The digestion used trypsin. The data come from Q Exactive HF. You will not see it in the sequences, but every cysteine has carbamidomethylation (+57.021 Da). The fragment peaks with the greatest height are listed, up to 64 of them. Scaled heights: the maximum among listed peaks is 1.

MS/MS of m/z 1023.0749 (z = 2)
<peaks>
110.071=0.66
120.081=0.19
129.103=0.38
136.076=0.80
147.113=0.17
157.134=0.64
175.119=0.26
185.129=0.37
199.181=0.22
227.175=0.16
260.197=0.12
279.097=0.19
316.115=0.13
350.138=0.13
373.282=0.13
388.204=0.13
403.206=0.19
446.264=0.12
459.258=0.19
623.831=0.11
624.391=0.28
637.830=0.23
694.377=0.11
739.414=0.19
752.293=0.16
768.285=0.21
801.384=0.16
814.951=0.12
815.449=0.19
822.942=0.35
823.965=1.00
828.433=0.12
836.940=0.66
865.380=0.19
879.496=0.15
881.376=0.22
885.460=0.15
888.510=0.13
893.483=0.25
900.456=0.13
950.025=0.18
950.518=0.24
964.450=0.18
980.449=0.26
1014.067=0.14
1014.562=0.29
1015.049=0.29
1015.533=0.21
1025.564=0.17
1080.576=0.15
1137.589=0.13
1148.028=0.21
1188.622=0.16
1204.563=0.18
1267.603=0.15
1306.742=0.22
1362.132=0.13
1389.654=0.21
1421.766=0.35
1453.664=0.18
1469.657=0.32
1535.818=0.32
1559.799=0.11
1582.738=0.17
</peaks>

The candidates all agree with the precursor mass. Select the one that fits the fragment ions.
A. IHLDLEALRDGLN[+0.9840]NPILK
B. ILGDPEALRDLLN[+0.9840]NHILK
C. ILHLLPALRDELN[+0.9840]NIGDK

ILGDPEALRDLLN[+0.9840]NHILK, option B. Tally of matched b and y ions: 6 for A, 14 for B and 3 for C.

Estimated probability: 99%
Peaks accounted for: 110.071 H immonium, 129.103 y1-H2O, 147.113 y1, 199.181 a2, 227.175 b2, 260.197 y2, 373.282 y3, 624.391 y5, 739.414 y6, 814.951 y14-H2O^2, 815.449 y14-NH3^2, 823.965 y14^2, 828.433 b15-NH3^2, 836.940 b15^2, 893.483 b16^2, 950.025 b17^2, 1014.067 precursor-H2O^2, 1014.562 precursor-NH3^2, 1080.576 b10, 1306.742 b12, 1421.766 b13, 1535.818 b14